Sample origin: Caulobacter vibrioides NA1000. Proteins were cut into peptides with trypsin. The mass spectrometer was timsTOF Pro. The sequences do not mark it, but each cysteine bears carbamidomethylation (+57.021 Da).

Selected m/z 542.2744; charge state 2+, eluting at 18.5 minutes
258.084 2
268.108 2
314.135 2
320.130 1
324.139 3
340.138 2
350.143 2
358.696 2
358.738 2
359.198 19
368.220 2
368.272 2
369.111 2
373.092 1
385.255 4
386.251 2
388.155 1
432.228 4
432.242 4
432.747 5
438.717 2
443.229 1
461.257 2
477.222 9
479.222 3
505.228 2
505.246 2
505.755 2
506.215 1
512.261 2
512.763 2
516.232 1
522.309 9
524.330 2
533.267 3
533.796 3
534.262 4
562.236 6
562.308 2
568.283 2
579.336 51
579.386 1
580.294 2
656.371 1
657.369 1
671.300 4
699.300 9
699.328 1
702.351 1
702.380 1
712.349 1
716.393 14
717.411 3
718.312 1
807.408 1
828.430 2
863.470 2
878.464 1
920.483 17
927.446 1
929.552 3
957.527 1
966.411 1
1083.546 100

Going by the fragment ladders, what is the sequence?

Neutral precursor mass: 1082.534 Da, from m/z 542.2744 at charge 2+.

y ions read from the C-terminal end; the starting point is water plus a proton (19.018):
y(n) 385.255: +366.237 = a gap that this step does not resolve
y(n) 522.309: +137.054 = H
y(n) 579.336: +57.027 = G
y(n) 716.393: +137.057 = H
y(n) 863.470: +147.077 = F
y(n) 920.483: +57.013 = G
Remaining mass between the last y ion and MH+: 163.06 = Y

We read the b series from the N-terminus, starting from a proton (1.007):
b(n) 505.228: +504.221 = a gap that this step does not resolve
b(n) 562.236: +57.008 = G
b(n) 699.300: +137.064 = H
MH+ - H2O - last b ion: 366.23 = a gap that this step does not resolve

That gives YGFHGH<gap 366.237>; these steps do not settle the rest.

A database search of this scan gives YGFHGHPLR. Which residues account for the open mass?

The gap of 366.237 is PLR, calculated 366.238.
Its calculated mass is 1082.541 Da, and the precursor gives 1082.534.

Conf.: 99%
Fragment assignments:
350.143,b3-H2O
358.696,y6 2+
385.255,y3
432.242,y7 2+
477.222,a4
505.228,b4
522.309,y4
533.267,parent-H2O 2+
562.236,b5
562.308,y5-NH3
579.336,y5
671.300,a6
699.300,b6
716.393,y6
863.470,y7
920.483,y8
1083.546,parent